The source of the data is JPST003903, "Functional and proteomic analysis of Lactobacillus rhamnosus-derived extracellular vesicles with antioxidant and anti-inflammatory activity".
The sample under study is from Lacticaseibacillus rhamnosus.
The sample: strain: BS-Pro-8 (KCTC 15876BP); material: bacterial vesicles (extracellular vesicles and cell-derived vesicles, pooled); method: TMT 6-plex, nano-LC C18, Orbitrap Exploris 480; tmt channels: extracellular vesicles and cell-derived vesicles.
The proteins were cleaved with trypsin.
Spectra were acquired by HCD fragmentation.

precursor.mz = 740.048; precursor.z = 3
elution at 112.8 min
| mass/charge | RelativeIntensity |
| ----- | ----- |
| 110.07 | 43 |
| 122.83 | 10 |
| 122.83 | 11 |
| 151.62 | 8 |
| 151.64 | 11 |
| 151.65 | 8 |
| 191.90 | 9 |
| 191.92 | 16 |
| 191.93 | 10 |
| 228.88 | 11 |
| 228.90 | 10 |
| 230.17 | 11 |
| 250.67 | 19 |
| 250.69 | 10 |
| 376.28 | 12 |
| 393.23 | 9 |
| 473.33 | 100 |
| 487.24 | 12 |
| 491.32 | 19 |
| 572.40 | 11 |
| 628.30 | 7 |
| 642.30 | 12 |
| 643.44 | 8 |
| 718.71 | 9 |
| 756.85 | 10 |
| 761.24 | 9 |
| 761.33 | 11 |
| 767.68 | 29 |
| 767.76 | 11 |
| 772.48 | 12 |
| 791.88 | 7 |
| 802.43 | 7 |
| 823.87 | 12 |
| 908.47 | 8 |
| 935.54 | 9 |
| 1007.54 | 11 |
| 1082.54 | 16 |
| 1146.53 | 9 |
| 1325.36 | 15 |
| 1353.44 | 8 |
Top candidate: [+229.1629]-GTFTM[+15.9949]TFDHYEAVPK[+229.1629] [99%]
Mods: a TMT 6/10/11-plex tag on the N-terminus, oxidation on M5 and a TMT 6/10/11-plex tag on K15 | Theoretical neutral mass: 2217.1182 Da | Share of listed intensity explained: 46% | Bond coverage: 7 of 14 | Protein match: Elongation factor G (fusA, A0AAX0JZ08) | Location: 668-682 | Measured neutral mass: 2217.122 Da | Order taken from the database: G1-D8
Fragment ions:
y1 376.28
y2 473.33
y3 572.40
y4 643.44
y5 772.48
y6 935.54
b8 1146.53
b9 2+ 642.30
b12 2+ 823.87
b8-CH4SO 1082.54
precursor-CH4SO 3+ 718.71
imm. H 110.07
whole tag 230.17